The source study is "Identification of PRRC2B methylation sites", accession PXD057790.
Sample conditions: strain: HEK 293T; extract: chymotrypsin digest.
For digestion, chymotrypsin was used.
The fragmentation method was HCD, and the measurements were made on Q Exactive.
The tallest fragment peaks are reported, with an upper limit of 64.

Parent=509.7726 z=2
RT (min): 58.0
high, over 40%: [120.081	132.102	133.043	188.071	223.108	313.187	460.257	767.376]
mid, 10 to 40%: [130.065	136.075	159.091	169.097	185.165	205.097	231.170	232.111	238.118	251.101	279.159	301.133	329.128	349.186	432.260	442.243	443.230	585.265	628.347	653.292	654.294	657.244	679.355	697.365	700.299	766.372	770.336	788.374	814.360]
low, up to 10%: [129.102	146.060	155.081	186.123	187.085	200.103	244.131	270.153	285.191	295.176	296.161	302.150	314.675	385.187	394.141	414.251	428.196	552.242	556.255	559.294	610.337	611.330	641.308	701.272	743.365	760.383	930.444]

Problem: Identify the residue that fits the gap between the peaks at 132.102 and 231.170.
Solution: gap=99.068; residue=valine (V); residue mass=99.068

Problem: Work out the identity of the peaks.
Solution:
133.043  immonium C(cam)
460.257  b(4)
313.187  b(3)
120.081  immonium F
132.102  y(1)
231.170  y(2)
329.128  internal-PAC[+57.0215]
628.347  b(6)
443.230  b(4)-NH3
442.243  b(4)-H2O
788.374  b(7)
432.260  a(4)
428.196  internal-PAC[+57.0215]V
610.337  b(6)-H2O
200.103  b(2)
559.294  y(5)
295.176  b(3)-H2O
760.383  a(7)
296.161  b(3)-NH3
285.191  a(3)

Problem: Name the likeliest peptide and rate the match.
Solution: QALFPAC[+57.0215]VL
Certainty: 99%

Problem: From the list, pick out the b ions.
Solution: b2, b3, b4, b6 and b7.

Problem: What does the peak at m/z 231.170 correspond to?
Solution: The annotation at m/z 231.170 is y(2), which stands for the last 2 residues (VL), charge 1+.

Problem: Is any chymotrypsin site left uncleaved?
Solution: 1 altogether: after L3.